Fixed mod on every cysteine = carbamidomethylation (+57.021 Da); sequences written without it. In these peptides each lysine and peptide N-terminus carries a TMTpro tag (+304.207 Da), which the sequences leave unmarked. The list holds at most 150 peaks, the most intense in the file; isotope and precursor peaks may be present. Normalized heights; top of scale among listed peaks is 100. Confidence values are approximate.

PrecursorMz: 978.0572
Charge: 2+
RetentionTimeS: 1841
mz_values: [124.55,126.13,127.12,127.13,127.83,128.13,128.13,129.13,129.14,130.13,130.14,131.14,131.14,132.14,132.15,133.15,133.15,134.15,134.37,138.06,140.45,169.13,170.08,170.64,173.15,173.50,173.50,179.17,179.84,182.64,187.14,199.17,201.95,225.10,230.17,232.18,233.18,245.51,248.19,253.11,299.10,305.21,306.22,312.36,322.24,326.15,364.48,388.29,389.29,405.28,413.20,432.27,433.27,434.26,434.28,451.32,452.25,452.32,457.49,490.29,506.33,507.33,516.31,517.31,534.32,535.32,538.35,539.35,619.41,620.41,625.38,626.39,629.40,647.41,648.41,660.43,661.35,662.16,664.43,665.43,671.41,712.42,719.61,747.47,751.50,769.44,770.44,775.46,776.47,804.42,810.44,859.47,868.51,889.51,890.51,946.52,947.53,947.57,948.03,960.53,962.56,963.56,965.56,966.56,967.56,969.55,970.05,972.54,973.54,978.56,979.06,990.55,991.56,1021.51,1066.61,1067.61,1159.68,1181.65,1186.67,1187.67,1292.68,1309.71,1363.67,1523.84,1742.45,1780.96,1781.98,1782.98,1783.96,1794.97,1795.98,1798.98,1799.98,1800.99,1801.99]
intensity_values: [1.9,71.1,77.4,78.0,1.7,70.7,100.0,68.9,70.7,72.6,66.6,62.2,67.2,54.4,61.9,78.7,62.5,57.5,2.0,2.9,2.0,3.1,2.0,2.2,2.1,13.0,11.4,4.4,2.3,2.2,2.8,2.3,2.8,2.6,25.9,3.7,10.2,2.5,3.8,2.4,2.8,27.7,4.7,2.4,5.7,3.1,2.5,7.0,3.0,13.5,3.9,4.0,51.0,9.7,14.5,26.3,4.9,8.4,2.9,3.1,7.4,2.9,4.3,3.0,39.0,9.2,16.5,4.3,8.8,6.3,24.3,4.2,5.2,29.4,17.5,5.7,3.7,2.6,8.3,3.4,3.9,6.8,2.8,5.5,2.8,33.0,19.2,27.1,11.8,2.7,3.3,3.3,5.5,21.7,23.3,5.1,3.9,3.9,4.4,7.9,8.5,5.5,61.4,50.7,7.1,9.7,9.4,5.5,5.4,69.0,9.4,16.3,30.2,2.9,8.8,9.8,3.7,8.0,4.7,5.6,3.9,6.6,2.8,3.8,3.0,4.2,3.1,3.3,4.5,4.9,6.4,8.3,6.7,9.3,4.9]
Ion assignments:
128.13 → tag reporter
133.15 → tag reporter
127.13 → tag reporter
127.12 → tag reporter
130.13 → tag reporter
126.13 → tag reporter
128.13 → tag reporter
129.14 → tag reporter
129.13 → tag reporter
131.14 → tag reporter
130.14 → tag reporter
133.15 → tag reporter
131.14 → tag reporter
132.15 → tag reporter
965.56 → y7
134.15 → tag reporter
132.14 → tag reporter
433.27 → b1
966.56 → y7 13C
534.32 → b2
769.44 → y5
647.41 → b3
305.21 → tag ion
775.46 → b4
451.32 → y1
625.38 → y3
890.51 → b5 13C
889.51 → b5
770.44 → y5 13C
648.41 → b3 13C
538.35 → y2
990.55 → b6
434.28 → b1 13C
405.28 → a1
776.47 → b4 13C
1067.61 → y8 13C
535.32 → b2 13C
619.41 → a3
1066.61 → y8
962.56 → a6
452.32 → y1 13C
506.33 → a2
967.56 → y7 13C2
712.42 → y4
620.41 → a3 13C
1187.67 → b8 13C
747.47 → a4
963.56 → a6 13C
972.54 → b6-H2O
868.51 → y6
973.54 → b6-H2O 13C
629.40 → b3-H2O
1186.67 → b8
306.22 → tag ion 13C
539.35 → y2 13C
516.31 → b2-H2O
626.39 → y3 13C
517.31 → b2-H2O 13C
507.33 → a2 13C
Best hit: QTLQNTPVGSSSK - 99%
Calculated mass: 1954.0980 Da | Error: +0.9 ppm | Intensity explained: 80% | Bond coverage: 12 of 12 | Species: Rattus norvegicus

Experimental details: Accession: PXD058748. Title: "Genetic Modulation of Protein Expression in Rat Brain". The sample is from Rattus norvegicus. Recorded for this sample: material: whole brain. The protease used was trypsin. The fragmentation method was HCD, and the measurements were made on Orbitrap Fusion.